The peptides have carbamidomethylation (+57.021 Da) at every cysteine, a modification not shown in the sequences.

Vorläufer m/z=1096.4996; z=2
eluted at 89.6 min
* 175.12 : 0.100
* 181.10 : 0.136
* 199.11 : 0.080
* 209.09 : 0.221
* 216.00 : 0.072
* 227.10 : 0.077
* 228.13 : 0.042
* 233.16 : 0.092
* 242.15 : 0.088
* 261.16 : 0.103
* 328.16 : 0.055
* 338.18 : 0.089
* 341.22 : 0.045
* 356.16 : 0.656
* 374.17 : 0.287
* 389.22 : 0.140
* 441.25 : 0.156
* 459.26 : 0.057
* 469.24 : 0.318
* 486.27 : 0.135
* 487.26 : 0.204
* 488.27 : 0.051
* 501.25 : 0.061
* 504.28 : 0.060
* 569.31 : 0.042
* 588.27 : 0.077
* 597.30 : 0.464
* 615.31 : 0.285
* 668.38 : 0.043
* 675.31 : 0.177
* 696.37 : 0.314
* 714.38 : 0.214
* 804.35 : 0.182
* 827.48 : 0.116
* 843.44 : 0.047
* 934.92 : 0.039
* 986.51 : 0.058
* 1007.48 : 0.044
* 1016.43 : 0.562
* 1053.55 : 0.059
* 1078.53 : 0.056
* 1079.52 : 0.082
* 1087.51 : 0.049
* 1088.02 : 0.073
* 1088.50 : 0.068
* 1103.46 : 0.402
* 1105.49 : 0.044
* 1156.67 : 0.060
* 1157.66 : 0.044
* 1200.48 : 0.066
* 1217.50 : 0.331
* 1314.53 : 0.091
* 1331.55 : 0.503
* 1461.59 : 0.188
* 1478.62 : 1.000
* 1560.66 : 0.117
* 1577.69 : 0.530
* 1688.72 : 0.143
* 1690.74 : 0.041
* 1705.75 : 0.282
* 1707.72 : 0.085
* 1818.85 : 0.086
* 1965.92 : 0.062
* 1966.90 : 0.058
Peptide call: (+42.01)-SPFLQVFNNSPDESSYYR - 70%
Measured neutral mass: 2190.985 Da
Annotated peaks: 175.12 y1, 199.11 a2, 209.09 b2-H2O, 227.10 b2, 228.13 int QV, 233.16 int FL-CO, 242.15 int LQ, 261.16 int FL, 338.18 y2, 341.22 int LQV, 356.16 b3-H2O, 374.17 b3, 389.22 int FLQ, 459.26 a4, 469.24 b4-H2O, 486.27 int PFLQ, 487.26 b4, 501.25 y3, 588.27 y4, 597.30 b5-H2O, 615.31 b5, 675.31 y5, 696.37 b6-H2O, 714.38 b6, 804.35 y6, 843.44 b7-H2O, 1016.43 y8, 1103.46 y9, 1200.48 y10-NH3, 1217.50 y10, 1314.53 y11-NH3, 1331.55 y11, 1461.59 y12-NH3, 1478.62 y12, 1560.66 y13-NH3, 1577.69 y13, 1688.72 y14-NH3, 1705.75 y14, 1818.85 y15, 1965.92 y16

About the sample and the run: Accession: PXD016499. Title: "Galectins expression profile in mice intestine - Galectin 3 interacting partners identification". Sample organism: Mus musculus. Conditions of this sample: strain: C57BL/6; material: jejunum enterocytes. The proteins were cleaved with trypsin. The method of fragmentation was HCD.